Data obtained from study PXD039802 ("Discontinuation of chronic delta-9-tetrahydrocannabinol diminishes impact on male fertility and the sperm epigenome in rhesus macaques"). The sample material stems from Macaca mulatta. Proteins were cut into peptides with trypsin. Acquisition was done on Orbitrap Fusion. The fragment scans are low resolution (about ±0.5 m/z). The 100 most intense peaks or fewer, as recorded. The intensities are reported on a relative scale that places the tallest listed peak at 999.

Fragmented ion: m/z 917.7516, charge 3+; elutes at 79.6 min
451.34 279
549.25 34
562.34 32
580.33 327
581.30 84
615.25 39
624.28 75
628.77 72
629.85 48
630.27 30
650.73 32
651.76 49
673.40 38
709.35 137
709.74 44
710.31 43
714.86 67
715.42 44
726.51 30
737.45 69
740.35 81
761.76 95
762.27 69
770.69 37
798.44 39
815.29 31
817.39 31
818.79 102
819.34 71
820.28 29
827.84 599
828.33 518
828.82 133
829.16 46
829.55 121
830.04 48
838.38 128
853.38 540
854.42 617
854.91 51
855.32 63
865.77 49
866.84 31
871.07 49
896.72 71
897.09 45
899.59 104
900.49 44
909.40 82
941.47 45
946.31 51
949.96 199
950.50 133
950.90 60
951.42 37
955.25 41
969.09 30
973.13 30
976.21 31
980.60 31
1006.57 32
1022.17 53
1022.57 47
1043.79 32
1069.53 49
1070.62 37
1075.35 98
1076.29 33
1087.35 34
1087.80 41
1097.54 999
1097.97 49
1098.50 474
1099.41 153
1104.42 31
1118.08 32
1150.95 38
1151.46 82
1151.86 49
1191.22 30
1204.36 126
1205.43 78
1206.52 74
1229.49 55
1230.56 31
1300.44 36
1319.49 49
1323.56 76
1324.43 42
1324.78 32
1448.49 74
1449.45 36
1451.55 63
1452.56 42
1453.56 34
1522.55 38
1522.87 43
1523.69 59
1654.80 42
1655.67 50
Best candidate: [TMTpro]-C[Carbamidomethyl]C[Carbamidomethyl]DLPFPEQAC[Carbamidomethyl]C[Carbamidomethyl]AEEEK[TMTpro]
Reliability: near certain
Molecular formula: C102[13C]14H181N25[15N]4O39S4 | Precursor error: +0.9 ppm | Explained intensity: 48% | Source protein: Extracellular matrix protein 1 (ECM1, A0A5K1UPK1) | Taxon: Macaca mulatta
Fragment ions: y1 at 451.34, y2 at 580.33, y3 at 709.35, y4 at 838.38, y5 at 909.40, y6 at 1069.53, y7 at 1229.49, y8 at 1300.44, y8++ at 650.73, y9++ at 714.86, y11 at 1654.80, y11++ at 827.84, y13++ at 949.96, y14++ at 1006.57, b3 at 740.35, b4 at 853.38, b5 at 950.50, b6 at 1097.54, b8 at 1323.56, b9 at 1451.55, b10 at 1522.55, b10++ at 761.76, b16++ at 1151.46, y2-H2O at 562.34, y11-H2O++ at 818.79, y2 isotope at 581.30, y6 isotope at 1070.62, y7 isotope at 1230.56, b8 isotope at 1324.43, b9 isotope at 1452.56, y11 isotope at 1655.67